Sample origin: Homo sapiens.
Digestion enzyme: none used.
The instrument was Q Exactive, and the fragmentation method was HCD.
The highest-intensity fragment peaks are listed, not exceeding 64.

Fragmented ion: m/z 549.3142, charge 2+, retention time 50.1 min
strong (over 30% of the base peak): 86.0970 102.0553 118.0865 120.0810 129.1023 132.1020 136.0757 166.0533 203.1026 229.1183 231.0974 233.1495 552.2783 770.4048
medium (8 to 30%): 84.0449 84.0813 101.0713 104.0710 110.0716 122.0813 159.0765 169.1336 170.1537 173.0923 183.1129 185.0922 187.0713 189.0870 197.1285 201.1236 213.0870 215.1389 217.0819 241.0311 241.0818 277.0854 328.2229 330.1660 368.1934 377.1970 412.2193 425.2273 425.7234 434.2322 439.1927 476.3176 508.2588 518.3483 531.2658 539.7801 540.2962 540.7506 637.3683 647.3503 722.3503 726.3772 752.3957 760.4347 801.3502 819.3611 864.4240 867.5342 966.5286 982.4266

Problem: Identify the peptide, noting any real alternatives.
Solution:
1) TEVKPNTPVL (confidence 99%)

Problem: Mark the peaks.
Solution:
ion	m/z
imm. E-H2O	84.0449
imm. K-NH3	84.0813
imm. L/I	86.0970
imm. E	102.0553
y1	132.1020
a2	203.1026
b2-H2O	213.0870
b2	231.0974
y3	328.2229
b3	330.1660
b7-NH3++	377.1970
int NTPV	412.2193
b8-H2O++	425.2273
b8-NH3++	425.7234
b8++	434.2322
b7-H2O	752.3957
b7	770.4048
y8	867.5342
b9	966.5286

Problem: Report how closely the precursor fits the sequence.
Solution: By calculation the m/z is 549.3137, which means an error of +0.9 ppm.

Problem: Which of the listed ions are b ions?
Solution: b2, b3, b7, b8 and b9.

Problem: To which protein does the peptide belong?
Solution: Cytoplasmic dynein 1 heavy chain 1 (DYNC1H1, Q14204), residues 4033 to 4042.